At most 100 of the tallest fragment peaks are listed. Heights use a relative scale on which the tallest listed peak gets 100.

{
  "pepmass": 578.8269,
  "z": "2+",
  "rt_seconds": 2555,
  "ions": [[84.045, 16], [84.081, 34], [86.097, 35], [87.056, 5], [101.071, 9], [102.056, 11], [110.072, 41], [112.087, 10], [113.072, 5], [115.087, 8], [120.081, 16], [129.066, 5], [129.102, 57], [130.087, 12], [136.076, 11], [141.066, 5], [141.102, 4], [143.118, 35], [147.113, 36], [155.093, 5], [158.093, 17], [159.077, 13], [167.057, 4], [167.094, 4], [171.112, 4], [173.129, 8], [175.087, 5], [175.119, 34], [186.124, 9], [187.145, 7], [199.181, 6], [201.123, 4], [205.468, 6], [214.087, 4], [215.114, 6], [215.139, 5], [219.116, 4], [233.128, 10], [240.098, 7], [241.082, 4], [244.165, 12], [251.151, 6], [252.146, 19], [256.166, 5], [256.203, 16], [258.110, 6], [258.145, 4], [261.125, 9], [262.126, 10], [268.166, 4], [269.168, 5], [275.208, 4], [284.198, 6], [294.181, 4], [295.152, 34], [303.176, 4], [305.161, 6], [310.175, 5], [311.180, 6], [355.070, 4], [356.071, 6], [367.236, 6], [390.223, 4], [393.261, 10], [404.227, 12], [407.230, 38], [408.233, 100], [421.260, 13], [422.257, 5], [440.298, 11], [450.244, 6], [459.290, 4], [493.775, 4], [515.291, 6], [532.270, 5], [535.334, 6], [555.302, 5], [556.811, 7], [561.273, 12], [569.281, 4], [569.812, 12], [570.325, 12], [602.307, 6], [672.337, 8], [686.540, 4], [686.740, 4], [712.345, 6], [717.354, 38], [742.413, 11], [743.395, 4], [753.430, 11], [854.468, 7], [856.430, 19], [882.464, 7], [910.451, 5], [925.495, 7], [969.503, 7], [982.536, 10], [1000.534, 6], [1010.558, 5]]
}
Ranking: {"[Carbamidomethyl]-IIRPSETAGR": 0.80}
Identified fragments:
mz,ion
84.045,Imm-E-H2O
86.097,Imm-L/I
102.056,Imm-E
112.087,Imm-R-NH3
143.118,a1
158.093,y1-NH3
171.112,b1
175.119,y1
215.114,y2-NH3
256.203,a2
284.198,b2
303.176,y3
404.227,y4
440.298,b3
493.775,y9++
569.812,precursor-H2O++
717.354,y7
753.430,b6
854.468,b7
856.430,y8-NH3
925.495,b8
969.503,y9-NH3
982.536,b9

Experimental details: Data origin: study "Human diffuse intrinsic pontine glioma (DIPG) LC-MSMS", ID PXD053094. The analysed material came from Homo sapiens. Experimental condition: material: anti-Flag immunoprecipitate from whole-cell lysate; extract: Flag affinity pull-down, SDS-PAGE gel bands. The digestion used trypsin. The spectra come from Q Exactive HF, and fragmentation was by HCD.